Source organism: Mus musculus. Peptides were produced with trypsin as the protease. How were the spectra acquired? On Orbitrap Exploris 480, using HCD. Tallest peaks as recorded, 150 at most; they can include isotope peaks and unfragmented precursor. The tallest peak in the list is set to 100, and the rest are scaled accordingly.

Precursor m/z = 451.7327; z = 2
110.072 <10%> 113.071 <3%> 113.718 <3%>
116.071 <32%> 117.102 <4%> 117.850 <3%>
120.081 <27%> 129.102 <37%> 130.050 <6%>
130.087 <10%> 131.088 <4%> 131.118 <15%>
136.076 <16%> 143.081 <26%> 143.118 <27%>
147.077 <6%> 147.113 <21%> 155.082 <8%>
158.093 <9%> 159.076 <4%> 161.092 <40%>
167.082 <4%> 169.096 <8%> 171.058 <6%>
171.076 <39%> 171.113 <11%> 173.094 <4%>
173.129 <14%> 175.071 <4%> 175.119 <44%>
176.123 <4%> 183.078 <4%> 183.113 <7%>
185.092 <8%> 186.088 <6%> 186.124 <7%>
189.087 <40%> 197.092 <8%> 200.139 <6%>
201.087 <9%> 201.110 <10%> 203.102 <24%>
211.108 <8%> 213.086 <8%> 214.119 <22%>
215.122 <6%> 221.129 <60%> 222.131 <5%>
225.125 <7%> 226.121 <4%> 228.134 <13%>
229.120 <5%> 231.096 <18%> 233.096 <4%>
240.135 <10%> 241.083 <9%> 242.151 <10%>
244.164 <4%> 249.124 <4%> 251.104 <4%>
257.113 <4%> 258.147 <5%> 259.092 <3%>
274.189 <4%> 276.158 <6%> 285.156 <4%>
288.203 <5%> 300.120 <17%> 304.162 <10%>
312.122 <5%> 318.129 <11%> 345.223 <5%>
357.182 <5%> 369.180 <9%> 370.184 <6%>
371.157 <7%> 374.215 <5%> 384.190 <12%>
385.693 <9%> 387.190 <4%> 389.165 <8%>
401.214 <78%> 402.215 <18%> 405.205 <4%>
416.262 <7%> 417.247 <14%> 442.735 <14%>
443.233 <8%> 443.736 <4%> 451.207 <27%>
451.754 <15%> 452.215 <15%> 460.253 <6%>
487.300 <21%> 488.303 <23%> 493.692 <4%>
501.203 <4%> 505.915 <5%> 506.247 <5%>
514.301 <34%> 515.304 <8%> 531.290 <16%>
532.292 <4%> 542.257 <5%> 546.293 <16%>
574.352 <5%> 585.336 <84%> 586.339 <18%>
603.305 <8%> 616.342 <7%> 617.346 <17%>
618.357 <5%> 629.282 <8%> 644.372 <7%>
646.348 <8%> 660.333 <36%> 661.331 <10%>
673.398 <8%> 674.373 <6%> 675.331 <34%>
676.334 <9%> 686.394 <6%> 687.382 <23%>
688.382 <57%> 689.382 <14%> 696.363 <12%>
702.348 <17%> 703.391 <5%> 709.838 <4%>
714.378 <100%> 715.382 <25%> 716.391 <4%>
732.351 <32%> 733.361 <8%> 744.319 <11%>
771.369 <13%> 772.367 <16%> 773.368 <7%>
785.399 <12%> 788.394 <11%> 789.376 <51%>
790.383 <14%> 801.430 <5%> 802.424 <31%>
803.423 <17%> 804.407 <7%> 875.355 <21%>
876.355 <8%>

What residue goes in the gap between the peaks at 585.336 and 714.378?
That is a gap of 129.042, so it matches glutamate (E) (residue mass 129.043).

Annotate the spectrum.
175.12,y(1)
304.16,y(2)
401.21,y(3)
514.30,y(4)
585.34,y(5)
714.38,y(6)
189.09,b(2)
318.13,b(3)
389.17,b(4)
158.09,y(1)-NH3
384.19,y(3)-NH3
696.36,y(6)-H2O
171.08,b(2)-H2O
300.12,b(3)-H2O
371.16,b(4)-H2O
161.09,a(2)
176.12,y(1)+i
402.22,y(3)+i
515.30,y(4)+i
586.34,y(5)+i
715.38,y(6)+i
716.39,y(6)+2i

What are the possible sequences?
STEALPER
Assignment confidence: firm

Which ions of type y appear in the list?
y1, y2, y3, y4, y5 and y6.

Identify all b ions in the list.
b2, b3 and b4.

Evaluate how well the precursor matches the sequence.
The calculated value is m/z 451.7325, and the resulting error is +0.4 ppm.